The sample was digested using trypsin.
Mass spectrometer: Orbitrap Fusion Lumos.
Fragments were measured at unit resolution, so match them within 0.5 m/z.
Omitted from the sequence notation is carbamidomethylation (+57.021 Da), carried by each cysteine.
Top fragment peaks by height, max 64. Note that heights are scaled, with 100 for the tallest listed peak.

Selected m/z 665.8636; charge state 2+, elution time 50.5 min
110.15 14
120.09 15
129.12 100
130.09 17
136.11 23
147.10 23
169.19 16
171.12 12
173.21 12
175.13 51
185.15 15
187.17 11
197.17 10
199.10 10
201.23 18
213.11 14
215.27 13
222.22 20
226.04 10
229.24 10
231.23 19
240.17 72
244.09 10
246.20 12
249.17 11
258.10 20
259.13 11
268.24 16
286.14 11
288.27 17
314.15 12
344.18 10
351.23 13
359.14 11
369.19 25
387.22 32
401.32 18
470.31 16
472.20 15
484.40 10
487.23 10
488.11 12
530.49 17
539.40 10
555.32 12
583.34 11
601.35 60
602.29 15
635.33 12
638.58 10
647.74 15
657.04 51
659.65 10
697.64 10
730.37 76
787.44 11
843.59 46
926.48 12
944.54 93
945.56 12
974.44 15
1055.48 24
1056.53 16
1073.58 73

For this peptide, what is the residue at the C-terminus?
Arginine, R.

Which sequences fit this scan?
1) EKETLEAEIIR, probability 0.99

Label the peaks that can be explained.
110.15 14 ?
120.09 15 ?
129.12 100 ?
130.09 17 ?
136.11 23 ?
147.10 23 ?
169.19 16 ?
171.12 12 ?
173.21 12 ?
175.13 51 y1
185.15 15 ?
187.17 11 ?
197.17 10 ?
199.10 10 ?
201.23 18 ?
213.11 14 ?
215.27 13 ?
222.22 20 ?
226.04 10 ?
229.24 10 ?
231.23 19 ?
240.17 72 b2-H2O
244.09 10 ?
246.20 12 ?
249.17 11 ?
258.10 20 b2
259.13 11 ?
268.24 16 ?
286.14 11 ?
288.27 17 y2
314.15 12 ?
344.18 10 ?
351.23 13 ?
359.14 11 a3
369.19 25 b3-H2O
387.22 32 b3
401.32 18 y3
470.31 16 b4-H2O
472.20 15 ?
484.40 10 ?
487.23 10 ?
488.11 12 b4
530.49 17 y4
539.40 10 ?
555.32 12 ?
583.34 11 b5-H2O or y5-H2O
601.35 60 y5 or b5
602.29 15 ?
635.33 12 ?
638.58 10 ?
647.74 15 ?
657.04 51 p-H2O^2+
659.65 10 ?
697.64 10 ?
730.37 76 y6
787.44 11 ?
843.59 46 y7
926.48 12 ?
944.54 93 y8
945.56 12 y8 iso1
974.44 15 ?
1055.48 24 ?
1056.53 16 ?
1073.58 73 y9